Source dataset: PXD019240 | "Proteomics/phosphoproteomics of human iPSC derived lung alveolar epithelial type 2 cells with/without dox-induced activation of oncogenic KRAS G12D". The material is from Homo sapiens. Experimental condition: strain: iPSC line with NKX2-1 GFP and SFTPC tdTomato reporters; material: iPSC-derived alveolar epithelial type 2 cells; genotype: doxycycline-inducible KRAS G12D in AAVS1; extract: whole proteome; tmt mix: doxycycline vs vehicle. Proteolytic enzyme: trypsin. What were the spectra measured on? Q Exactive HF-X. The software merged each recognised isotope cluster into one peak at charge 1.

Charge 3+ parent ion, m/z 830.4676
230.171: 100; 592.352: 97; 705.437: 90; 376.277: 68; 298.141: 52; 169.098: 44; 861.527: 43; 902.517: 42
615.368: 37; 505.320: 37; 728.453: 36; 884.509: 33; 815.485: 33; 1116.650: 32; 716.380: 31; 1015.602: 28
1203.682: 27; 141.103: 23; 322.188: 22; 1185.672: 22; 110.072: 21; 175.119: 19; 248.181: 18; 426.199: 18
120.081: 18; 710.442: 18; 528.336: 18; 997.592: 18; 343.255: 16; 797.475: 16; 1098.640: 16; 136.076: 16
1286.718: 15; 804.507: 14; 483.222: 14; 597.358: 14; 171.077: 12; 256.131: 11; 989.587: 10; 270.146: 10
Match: (tmt)-IGQSLSSLTSPAEQGVLSEK(tmt) - 99%
Molecular formula: C102[13C]8H187N25[15N]2O37 | Monoisotopic mass: 2488.3790 Da | Mass error: +0.8 ppm | Share of listed intensity explained: 86% | Residues the ladder does not order: G2-Q3, P11-E13
Interpreted peaks: 230.171 (intact tag), 592.352 (y3), 705.437 (y4), 376.277 (y1), 298.141 (int PAE), 169.098 (int PA), 861.527 (y6), 902.517 (b7), 615.368 (b4), 505.320 (y2), 728.453 (b5), 884.509 (b7-H2O), 815.485 (b6), 1116.650 (b9), 1015.602 (b8), 1203.682 (b10), 141.103 (int PA-CO), 1185.672 (b10-H2O), 426.199 (int PAEQ), 710.442 (b5-H2O), 528.336 (b3), 997.592 (b8-H2O), 343.255 (b1), 797.475 (b6-H2O), 1098.640 (b9-H2O), 1286.718 (y10), 804.507 (y5), 483.222 (int PAEQG), 597.358 (b4-H2O), 256.131 (int SPA), 989.587 (y7)